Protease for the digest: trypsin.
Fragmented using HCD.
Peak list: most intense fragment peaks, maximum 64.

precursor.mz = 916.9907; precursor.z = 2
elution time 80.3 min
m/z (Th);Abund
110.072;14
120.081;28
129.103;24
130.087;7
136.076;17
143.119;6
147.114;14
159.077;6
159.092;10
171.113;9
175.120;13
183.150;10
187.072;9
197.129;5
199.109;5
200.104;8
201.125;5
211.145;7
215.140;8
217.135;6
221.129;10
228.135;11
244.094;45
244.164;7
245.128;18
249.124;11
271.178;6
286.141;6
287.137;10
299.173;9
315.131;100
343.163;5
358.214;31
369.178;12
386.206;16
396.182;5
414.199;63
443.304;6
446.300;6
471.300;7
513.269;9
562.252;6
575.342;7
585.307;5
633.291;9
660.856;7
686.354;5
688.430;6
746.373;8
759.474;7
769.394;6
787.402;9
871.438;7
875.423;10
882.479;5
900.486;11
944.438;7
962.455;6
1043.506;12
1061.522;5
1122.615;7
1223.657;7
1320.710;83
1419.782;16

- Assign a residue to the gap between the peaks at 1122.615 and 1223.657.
  For a gap of 101.042, the match is threonine (T), with residue mass 101.048.

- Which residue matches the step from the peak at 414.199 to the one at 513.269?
  The separation is 99.070, consistent with valine (V) at residue mass 99.068.

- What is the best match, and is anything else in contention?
  DAGAVVPTSFEALESVIK (good, 90%)

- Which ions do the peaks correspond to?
  120.08 → imm. F
129.10 → y1-H2O
130.09 → y1-NH3
143.12 → int. AV-CO
147.11 → y1
159.08 → a2
171.11 → int. AV
187.07 → b2
197.13 → int. VP
199.11 → int. PT
200.10 → int. AGA
228.14 → int. GAV
244.09 → b3
286.14 → int. PTS
287.14 → a4
299.17 → int. AGAV
315.13 → b4
386.21 → a5
414.20 → b5
446.30 → y4
513.27 → b6
562.25 → int. PTSFE
575.34 → y5
633.29 → int. PTSFEA
660.86 → y12²⁺
688.43 → y6
1122.62 → y10
1223.66 → y11
1320.71 → y12
1419.78 → y13

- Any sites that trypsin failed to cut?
  None present.

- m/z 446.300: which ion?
  The peak at m/z 446.300 comes from y4, that is, the last 4 residues (SVIK), charge 1+.

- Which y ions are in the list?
  y1, y4, y5, y6, y10, y11, y12 and y13.

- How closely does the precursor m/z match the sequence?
  Calculated m/z 916.9856 implies an error of +5.5 ppm.